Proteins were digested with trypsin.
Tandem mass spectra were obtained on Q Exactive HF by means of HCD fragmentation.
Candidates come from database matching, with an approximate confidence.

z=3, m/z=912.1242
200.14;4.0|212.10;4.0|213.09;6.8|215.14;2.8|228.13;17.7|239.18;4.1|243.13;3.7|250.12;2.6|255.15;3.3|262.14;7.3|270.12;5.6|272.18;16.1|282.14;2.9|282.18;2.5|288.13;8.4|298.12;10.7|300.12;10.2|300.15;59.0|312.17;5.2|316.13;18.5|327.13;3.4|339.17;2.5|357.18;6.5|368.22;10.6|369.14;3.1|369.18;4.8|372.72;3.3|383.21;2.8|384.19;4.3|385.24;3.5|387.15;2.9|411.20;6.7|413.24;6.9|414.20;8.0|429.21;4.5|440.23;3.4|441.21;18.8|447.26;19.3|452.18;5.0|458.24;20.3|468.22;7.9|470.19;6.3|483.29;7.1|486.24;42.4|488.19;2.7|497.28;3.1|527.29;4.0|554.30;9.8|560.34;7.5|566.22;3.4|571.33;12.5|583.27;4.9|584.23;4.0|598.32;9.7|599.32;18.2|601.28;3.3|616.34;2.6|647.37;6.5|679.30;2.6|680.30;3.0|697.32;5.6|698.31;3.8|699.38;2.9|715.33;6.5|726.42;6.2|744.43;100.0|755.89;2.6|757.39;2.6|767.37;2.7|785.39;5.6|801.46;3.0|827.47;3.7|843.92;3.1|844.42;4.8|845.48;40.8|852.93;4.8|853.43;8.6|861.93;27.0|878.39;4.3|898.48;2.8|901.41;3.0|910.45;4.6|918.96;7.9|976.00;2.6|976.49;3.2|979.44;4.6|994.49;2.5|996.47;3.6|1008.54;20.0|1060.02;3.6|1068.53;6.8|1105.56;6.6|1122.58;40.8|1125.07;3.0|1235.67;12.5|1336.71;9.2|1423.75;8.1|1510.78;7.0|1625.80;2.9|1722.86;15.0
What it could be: {"GLEWIGEINPDSSTINYTPSLK[Carbamidomethyl]DK": "probable, 90%"}
Calculated monoisotopic mass: 2733.3497 Da | Error: +0.4 ppm | Intensity explained: 75% | Backbone bonds with an ion: 19 of 23 | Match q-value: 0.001 | Residues the ladder does not order: G1-E3, G6-E7, D23-K24
Peaks accounted for: internal-IN-28 200.14 | internal-NP 212.10 | internal-PD 213.09 | internal-TI 215.14 | internal-IN 228.13 | internal-LE 243.13 | y(2) 262.14 | b(3)-18 282.14 | internal-EW-28 288.13 | internal-EW-18 298.12 | internal-PDS 300.12 | b(3) 300.15 | internal-EW 316.13 | internal-NPD 327.13 | y(6)^2+ 372.72 | internal-PDSS 387.15 | internal-IGEI 413.24 | internal-GEIN 414.20 | y(3) 447.26 | a(4) 458.24 | b(4)-18 468.22 | internal-PSLK[Carbamidomethyl] 483.29 | b(4) 486.24 | y(4) 560.34 | a(5) 571.33 | internal-PSLK[Carbamidomethyl]D 598.32 | b(5) 599.32 | y(5) 647.37 | y(6)-18 726.42 | y(6) 744.43 | y(13)^2+ 755.89 | a(7) 757.39 | b(7)-18 767.37 | b(7) 785.39 | y(7) 845.48 | y(15)-18^2+ 852.93 | y(15)-17^2+ 853.43 | y(15)^2+ 861.93 | b(8) 898.48 | y(16)-17^2+ 910.45 | y(16)^2+ 918.96 | y(8) 1008.54 | y(19)-17^2+ 1060.02 | y(19)^2+ 1068.53 | y(9)-17 1105.56 | y(9) 1122.58 | y(20)^2+ 1125.07 | y(10) 1235.67 | y(11) 1336.71 | y(12) 1423.75 | y(13) 1510.78 | y(14) 1625.80 | y(15) 1722.86